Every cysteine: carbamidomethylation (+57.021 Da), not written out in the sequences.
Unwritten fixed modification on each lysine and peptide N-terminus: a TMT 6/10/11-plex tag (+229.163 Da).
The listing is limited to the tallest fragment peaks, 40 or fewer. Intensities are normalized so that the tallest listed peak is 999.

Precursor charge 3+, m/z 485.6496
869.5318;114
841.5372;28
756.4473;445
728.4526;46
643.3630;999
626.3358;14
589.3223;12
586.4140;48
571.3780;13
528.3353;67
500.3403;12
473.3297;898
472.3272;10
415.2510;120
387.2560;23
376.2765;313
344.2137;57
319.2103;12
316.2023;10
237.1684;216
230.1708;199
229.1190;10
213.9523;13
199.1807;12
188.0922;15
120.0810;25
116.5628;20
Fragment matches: 229.1190 int(LD) | 230.1708 intact tag | 237.1684 y2^2 | 344.2137 b1 | 376.2765 y1 | 387.2560 a2 | 415.2510 b2 | 473.3297 y2 | 500.3403 a3 | 528.3353 b3 | 586.4140 y3 | 626.3358 b4-NH3 | 643.3630 b4 | 728.4526 a5 | 756.4473 b5 | 841.5372 a6 | 869.5318 b6
Putative peptide: NALDLLLPK
ID confidence: 99%
PTMs: only the fixed ones; Molecular formula: C62[13C]8H121N13[15N]2O17; Precursor mass error: -0.3 ppm; Backbone bonds with an ion: 8 of 8; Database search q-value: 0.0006; From protein: Adenylosuccinate lyase (ADSL, P30566); Organism: Homo sapiens; Stretches of unproven order: none

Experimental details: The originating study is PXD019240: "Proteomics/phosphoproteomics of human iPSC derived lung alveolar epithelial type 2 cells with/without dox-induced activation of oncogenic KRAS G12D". Organism: Homo sapiens. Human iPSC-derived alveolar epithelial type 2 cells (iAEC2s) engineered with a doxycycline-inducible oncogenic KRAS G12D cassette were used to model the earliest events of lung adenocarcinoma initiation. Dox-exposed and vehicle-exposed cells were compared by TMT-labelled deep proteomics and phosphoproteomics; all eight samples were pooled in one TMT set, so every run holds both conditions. The digesting enzyme was trypsin. Source instrument: Q Exactive HF-X. Fragment peaks have been charge-reduced to 1+ wherever their charge could be determined.